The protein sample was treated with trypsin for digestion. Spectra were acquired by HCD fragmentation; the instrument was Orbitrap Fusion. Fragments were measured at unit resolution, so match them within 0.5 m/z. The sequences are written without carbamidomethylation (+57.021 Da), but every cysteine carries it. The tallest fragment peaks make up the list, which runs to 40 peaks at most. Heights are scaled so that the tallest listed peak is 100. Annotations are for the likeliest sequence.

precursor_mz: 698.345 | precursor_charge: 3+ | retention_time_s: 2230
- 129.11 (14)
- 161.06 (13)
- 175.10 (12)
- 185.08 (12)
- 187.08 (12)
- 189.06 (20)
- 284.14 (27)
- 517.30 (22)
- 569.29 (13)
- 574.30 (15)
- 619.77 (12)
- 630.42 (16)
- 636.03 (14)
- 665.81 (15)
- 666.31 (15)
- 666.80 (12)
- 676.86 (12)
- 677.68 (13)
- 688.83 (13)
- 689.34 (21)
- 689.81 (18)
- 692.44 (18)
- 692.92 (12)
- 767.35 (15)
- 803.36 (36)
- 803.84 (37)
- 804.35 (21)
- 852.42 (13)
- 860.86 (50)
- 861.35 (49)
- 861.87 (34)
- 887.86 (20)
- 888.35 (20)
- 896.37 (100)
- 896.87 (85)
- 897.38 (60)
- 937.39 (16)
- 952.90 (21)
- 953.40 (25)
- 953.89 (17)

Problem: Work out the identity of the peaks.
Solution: 175.10 is y1; 630.42 is y6; 767.35 is y7; 803.84 is y14 2+; 860.86 is y15 2+; 896.87 is y16 2+; 953.40 is y17 2+; 636.03 is y17 3+; 189.06 is b2; 284.14 is b3-H2O; 161.06 is a2; 517.30 is y5 or y9 2+; 574.30 is y10 2+ or y15 3+; 692.44 is parent-H2O 3+

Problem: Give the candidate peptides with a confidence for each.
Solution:
1) TSIADGNTWNHEHIATLGR, probability 0.99

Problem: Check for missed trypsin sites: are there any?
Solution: No.

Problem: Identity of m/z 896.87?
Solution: That peak, m/z 896.87, is y16 2+: the last 16 residues (ADGNTWNHEHIATLGR), charge 2+.

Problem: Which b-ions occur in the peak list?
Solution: b2.

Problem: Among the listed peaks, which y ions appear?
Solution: y1, y6, y7, y14, y15, y16 and y17.